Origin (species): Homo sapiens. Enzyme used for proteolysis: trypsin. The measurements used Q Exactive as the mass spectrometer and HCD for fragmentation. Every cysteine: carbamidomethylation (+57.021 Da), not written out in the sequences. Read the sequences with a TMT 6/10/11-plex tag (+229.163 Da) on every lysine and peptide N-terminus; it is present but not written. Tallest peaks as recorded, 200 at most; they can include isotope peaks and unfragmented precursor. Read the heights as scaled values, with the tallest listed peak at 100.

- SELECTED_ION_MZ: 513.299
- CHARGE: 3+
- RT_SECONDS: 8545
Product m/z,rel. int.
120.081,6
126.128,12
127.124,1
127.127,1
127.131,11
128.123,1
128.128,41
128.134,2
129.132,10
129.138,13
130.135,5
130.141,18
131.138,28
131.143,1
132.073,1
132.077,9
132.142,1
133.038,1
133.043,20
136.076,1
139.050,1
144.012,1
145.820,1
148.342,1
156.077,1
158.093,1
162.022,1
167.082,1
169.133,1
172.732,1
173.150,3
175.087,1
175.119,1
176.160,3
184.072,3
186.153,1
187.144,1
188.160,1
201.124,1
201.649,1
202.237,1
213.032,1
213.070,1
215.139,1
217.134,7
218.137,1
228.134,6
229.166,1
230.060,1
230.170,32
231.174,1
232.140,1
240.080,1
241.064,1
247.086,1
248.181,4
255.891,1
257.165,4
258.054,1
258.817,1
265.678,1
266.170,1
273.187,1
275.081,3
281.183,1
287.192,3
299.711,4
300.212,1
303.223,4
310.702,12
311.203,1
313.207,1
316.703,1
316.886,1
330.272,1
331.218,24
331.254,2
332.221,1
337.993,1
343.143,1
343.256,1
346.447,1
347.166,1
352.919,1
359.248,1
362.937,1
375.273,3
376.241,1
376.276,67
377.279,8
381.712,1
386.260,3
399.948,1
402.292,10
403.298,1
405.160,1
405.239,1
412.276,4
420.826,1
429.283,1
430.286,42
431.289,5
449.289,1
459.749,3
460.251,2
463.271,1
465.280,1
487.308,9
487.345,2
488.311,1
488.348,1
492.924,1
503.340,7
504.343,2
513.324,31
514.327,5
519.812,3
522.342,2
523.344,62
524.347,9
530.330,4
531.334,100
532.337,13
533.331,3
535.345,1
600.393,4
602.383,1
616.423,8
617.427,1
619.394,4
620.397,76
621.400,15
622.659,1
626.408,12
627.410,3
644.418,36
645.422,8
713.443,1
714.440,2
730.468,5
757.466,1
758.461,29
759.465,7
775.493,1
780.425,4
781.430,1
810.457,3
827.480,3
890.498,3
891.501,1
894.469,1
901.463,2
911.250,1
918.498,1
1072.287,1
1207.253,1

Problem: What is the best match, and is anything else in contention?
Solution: TVTINCPFK
Confidence in the match: 99%

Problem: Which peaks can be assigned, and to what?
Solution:
mz,ion
120.081,Imm-F
126.128,reporter
127.124,reporter
127.127,reporter
127.131,reporter
128.123,reporter
128.128,reporter
128.134,reporter
129.132,reporter
129.138,reporter
130.135,reporter
130.141,reporter
131.138,reporter
131.143,reporter
133.043,Imm-C(cam)
187.144,int TI-CO
201.124,int VT
215.139,int TI
228.134,int IN
230.170,intact tag
231.174,intact tag isotope
247.086,int NC-CO
275.081,int NC
303.223,a1
310.702,y3++
311.203,y3++ isotope
331.218,b1
332.221,b1 isotope
359.248,y1-NH3
376.276,y1
377.279,y1 isotope
402.292,a2
403.298,a2 isotope
405.160,int CPF
412.276,b2-H2O
430.286,b2
431.289,b2 isotope
503.340,a3
504.343,a3 isotope
523.344,y2
524.347,y2 isotope
531.334,b3
532.337,b3 isotope
602.383,y3-H2O
616.423,a4
617.427,a4 isotope
620.397,y3
621.400,y3 isotope
626.408,b4-H2O
627.410,b4-H2O isotope
644.418,b4
645.422,b4 isotope
730.468,a5
758.461,b5
759.465,b5 isotope
780.425,y4
781.430,y4 isotope
890.498,a6
891.501,a6 isotope
894.469,y5
901.463,b6-NH3
918.498,b6

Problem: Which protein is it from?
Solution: Polymeric immunoglobulin receptor (PIGR, P01833), residues 147 to 155.

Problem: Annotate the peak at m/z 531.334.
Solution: The identity of the m/z 531.334 peak is b3: the first 3 residues (TVT), charge 1+.

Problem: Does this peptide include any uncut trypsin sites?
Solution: No missed cleavages.